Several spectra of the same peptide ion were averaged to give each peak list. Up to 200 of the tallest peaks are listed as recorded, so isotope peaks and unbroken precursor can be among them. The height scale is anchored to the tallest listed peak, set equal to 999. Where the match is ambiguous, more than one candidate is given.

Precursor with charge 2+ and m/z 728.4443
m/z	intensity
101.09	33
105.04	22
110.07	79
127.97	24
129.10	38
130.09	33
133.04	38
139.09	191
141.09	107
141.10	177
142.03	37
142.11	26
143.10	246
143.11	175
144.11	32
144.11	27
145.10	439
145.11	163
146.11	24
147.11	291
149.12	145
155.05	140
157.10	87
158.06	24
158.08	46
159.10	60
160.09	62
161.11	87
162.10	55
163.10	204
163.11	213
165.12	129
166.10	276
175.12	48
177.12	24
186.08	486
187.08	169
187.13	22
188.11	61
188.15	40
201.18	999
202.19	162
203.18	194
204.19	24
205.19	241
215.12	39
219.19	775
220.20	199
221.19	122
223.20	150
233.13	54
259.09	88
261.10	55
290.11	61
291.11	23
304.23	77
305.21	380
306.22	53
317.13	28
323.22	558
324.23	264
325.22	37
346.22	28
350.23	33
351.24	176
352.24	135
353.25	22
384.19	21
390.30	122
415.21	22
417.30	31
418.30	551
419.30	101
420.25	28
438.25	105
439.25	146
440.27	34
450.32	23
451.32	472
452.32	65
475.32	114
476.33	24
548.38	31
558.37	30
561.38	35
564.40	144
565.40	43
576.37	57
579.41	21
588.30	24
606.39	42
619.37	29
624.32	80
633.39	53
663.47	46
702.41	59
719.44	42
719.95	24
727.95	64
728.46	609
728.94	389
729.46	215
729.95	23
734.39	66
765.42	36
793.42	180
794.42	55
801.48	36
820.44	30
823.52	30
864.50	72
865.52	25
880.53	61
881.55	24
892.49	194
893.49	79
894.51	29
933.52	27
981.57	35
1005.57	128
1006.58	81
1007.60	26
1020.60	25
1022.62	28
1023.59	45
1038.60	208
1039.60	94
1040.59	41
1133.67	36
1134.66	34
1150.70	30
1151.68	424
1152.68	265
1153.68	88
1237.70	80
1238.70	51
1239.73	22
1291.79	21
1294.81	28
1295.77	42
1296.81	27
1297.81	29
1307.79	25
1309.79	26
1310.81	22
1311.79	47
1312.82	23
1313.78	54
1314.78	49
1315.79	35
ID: [+304.2054]-IGTGC[+57.0215]VIK[+304.2054]
Posterior probability: 99%
Other contenders: nothing close
Mods: an iTRAQ 8-plex tag on the N-terminus, carbamidomethylation on C5 and an iTRAQ 8-plex tag on K8
Molecular formula: C50[13C]14H114N16[15N]2O17S
Theoretical neutral mass: 1454.8740 Da
Cleavages seen: 7 of 7
Protein match: Bifunctional protein GlmU (glmU, P0ACC7)
Position in protein: 292-299
Protein's organism: Escherichia coli
Order not shown by the fragments: none
Explained peaks: y1 at 451.32 | y2 at 564.40 | y3 at 663.47 | y5 at 880.53 | y6 at 981.57 | y7 at 1038.60 | b1 at 418.30 | b2 at 475.32 | b4 at 633.39 | b5 at 793.42 | b6 at 892.49 | b7 at 1005.57 | a1 at 390.30 | a5 at 765.42 | a6 at 864.50 | parent-H2O(2+) at 719.44 | imm. C(cam) at 133.04 | intact tag at 305.21 | intact tag isotope at 306.22 | b1 isotope at 419.30 | y1 isotope at 452.32 | b2 isotope at 476.33 | y2 isotope at 565.40 | parent-H2O(2+) isotope at 719.95 | b5 isotope at 794.42 | b6 isotope at 893.49 | b7 isotope at 1006.58 | y7 isotope at 1039.60 | y7 2nd isotope at 1040.59

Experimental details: In terms of species, the sample is from Escherichia coli. How were the ions fragmented? By HCD.